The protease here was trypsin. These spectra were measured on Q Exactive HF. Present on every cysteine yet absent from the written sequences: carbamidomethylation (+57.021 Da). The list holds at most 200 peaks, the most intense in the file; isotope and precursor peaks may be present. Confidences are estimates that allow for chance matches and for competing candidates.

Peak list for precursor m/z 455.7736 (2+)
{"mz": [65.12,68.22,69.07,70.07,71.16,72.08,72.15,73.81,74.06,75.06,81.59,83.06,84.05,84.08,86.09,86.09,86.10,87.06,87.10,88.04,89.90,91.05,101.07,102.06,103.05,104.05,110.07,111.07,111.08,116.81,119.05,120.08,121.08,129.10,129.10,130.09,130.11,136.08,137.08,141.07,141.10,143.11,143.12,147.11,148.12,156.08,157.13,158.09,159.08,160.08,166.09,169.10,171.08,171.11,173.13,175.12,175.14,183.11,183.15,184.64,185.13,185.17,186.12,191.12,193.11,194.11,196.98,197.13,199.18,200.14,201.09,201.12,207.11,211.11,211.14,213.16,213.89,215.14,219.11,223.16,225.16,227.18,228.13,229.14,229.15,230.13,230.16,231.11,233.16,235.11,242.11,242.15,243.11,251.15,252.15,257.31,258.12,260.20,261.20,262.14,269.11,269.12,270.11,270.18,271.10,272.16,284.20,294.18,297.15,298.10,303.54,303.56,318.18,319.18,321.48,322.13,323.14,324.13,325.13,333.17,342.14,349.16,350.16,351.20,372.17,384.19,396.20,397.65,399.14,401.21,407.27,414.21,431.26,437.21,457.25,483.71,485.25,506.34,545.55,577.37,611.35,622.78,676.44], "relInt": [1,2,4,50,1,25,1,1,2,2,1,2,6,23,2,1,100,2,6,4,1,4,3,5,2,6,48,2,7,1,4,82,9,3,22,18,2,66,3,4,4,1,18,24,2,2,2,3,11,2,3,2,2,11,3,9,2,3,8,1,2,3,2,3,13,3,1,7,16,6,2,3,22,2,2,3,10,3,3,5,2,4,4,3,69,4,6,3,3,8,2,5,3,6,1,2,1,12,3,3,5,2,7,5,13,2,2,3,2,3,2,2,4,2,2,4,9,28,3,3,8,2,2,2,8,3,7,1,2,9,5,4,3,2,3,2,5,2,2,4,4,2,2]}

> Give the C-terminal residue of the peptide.
K (lysine).

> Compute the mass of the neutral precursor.
It comes to 909.533 Da, via (m/z − 1.00728) × 2.

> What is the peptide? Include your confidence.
{"YAVAVFLK": "95%"}

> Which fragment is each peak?
imm. L/I: 86.10
imm. F: 120.08
imm. Y: 136.08
imm. V: 72.08
y1: 147.11
imm. K-NH3: 84.08
a2: 207.11
y1-H2O: 129.10
y1-NH3: 130.09
y2: 260.20
imm. F isotope: 121.08
b2: 235.11
imm. L/I isotope: 87.10
internal AVA: 242.15
y3: 407.27
internal VAV: 270.18
y5: 577.37
internal AVF: 318.18
imm. Y isotope: 137.08
y2 isotope: 261.20
y1-H2O isotope: 130.11
y6: 676.44
y1 isotope: 148.12
y4: 506.34
internal AVF isotope: 319.18

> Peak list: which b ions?
b2.

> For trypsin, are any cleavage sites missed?
Zero missed sites.

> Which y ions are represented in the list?
y1, y2, y3, y4, y5 and y6.